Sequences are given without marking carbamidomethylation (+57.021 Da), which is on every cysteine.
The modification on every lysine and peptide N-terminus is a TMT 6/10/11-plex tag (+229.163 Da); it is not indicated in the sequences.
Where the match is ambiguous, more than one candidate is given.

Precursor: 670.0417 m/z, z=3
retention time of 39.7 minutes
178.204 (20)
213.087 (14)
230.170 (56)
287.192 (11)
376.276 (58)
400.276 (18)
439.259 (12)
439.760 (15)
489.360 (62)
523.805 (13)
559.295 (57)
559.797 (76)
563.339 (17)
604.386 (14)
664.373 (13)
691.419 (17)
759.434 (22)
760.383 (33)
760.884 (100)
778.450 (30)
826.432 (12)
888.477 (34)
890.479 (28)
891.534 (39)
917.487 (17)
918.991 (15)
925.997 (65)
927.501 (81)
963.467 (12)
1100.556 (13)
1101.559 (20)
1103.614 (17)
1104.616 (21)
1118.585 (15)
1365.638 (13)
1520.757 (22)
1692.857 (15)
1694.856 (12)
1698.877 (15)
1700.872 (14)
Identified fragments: 559.80 [b8^2+i], 489.36 [y2], 376.28 [y1], 559.30 [b8^2], 230.17 [intact tag], 891.53 [y6], 888.48 [b6-NH3], 760.38 [b12^2], 778.45 [y5], 759.43 [b5-NH3], 1104.62 [y8+i], 400.28 [b2], 691.42 [y4], 563.34 [b3], 1103.61 [y8], 604.39 [y3], 213.09 [internal PD], 664.37 [precursor-NH3^3], 1100.56 [b8-NH3], 287.19 [b1]
First choice: GLYGREPDLSSDIK
Conf.: 99%
Other possibilities: n/a
Modified residues: only the fixed ones; Theoretical neutral mass: 2007.1043 Da; Mass error: -0.5 ppm; Cleavages seen: 10 of 13; Neutral mass: 2007.103 Da; Peptide ends: one end was not made by the enzyme; Residues whose order the peaks leave open: G4-E6, P7-D8

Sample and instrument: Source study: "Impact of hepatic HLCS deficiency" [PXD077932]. Taxon: Mus musculus. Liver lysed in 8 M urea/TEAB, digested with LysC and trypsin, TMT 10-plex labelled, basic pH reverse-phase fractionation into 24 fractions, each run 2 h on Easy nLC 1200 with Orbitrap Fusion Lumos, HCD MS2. Sample details: run type: fraction series; material: liver; genotype: Hlcs floxed; time: 24 h fasted; tmt mix: eGFP-injected control and iCre-injected Hlcs liver knockout; fraction: 2. The sample was digested using trypsin. Recorded with HCD fragmentation (instrument: Orbitrap Fusion Lumos).